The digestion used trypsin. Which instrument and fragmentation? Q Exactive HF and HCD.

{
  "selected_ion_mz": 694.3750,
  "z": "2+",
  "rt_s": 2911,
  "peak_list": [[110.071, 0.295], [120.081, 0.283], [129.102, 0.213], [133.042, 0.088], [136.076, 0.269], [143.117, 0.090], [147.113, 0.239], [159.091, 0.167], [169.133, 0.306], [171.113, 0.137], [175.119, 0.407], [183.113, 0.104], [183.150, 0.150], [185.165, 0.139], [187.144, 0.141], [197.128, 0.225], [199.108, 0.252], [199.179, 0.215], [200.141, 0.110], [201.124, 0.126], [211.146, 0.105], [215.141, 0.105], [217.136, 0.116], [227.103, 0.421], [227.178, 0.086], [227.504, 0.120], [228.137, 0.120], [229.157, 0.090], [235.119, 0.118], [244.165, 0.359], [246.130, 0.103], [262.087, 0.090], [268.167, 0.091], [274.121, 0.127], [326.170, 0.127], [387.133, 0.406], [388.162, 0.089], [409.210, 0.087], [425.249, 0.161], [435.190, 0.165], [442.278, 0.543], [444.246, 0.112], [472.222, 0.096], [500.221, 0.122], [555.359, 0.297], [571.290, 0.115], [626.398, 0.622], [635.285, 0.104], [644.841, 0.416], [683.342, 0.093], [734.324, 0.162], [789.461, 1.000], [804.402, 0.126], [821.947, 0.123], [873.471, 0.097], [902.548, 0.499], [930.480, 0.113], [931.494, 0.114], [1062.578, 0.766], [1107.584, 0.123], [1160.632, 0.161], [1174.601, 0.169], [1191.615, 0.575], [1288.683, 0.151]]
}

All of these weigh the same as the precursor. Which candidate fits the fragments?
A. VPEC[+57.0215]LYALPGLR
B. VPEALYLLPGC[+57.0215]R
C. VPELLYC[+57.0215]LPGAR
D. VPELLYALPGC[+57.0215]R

VPEC[+57.0215]LYALPGLR (A). Matched ions (b and y): 12 for A, 7 for B, 7 for C and 7 for D.

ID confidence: firm, 99%
Marked peaks: 133.042 [imm. C(cam)], 136.076 [imm. Y], 143.117 [internal-GL-CO], 169.133 [a2], 171.113 [internal-GL], 175.119 [y1], 183.150 [internal-LP-CO], 197.128 [b2], 199.108 [internal-PE-CO], 211.146 [internal-LP], 227.103 [internal-PE], 268.167 [internal-LPG], 274.121 [internal-C[+57.0215]L], 326.170 [b3], 387.133 [internal-PEC[+57.0215]], 425.249 [y4-NH3], 442.278 [y4], 555.359 [y5], 626.398 [y6], 644.841 [y11++], 789.461 [y7], 902.548 [y8], 1062.578 [y9], 1174.601 [y10-NH3], 1191.615 [y10], 1288.683 [y11]